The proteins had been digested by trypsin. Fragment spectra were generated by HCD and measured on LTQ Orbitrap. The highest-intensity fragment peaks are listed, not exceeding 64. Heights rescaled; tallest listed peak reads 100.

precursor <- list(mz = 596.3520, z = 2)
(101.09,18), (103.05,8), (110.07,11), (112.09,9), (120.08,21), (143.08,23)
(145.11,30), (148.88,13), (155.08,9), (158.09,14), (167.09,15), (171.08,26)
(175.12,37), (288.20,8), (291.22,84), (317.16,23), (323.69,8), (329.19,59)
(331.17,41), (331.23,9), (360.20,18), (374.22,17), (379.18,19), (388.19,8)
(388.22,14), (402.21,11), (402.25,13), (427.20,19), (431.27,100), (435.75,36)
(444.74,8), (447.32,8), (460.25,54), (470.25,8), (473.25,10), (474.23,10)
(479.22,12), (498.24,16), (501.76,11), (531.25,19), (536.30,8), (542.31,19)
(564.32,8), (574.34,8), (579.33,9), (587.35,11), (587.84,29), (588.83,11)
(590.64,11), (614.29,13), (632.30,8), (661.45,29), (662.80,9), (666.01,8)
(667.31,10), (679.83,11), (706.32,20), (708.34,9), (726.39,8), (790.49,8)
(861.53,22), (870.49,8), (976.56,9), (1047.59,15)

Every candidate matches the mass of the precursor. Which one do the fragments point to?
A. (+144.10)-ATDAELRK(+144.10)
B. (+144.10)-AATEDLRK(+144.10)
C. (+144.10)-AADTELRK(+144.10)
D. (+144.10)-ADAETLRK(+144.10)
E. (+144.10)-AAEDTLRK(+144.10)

D, namely (+144.10)-ADAETLRK(+144.10).

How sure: 99%
Fragment matches:
y6(2+)	431.27
y1	291.22
b2	331.17
tag ion	145.11
y4	661.45
parent-17(2+)	587.84
y6	861.53
b4	531.25
a3	374.22
b5-18	614.29
b3	402.21
parent-18(2+)	587.35
y4(2+)	331.23
R-17 immonium	112.09
y7	976.56
y5	790.49
y2	447.32
b5	632.30